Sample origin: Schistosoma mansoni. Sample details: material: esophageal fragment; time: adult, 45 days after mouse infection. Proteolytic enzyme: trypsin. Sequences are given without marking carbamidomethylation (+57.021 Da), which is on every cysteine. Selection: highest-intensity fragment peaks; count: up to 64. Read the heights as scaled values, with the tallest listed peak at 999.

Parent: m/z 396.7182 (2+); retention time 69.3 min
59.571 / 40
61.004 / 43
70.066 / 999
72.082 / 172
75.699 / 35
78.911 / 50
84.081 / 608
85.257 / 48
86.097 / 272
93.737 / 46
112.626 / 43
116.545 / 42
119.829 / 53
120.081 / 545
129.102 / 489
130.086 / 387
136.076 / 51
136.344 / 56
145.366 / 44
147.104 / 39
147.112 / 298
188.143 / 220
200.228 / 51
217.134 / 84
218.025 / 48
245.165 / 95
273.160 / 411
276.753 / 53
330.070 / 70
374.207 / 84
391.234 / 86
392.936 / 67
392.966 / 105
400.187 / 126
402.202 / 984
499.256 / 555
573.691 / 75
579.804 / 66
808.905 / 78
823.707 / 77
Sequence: KGSEMIK
Certainty: about even, 50%
Other contenders: another sequence or form (about even, 50%)
Assignments: 84.08 -> imm(K-17), 86.10 -> imm(L/I), 129.10 -> y1-18, 130.09 -> y1-17, 147.11 -> y1, 245.17 -> a3, 273.16 -> b3, 374.21 -> y3-17, 391.23 -> y3, 402.20 -> b4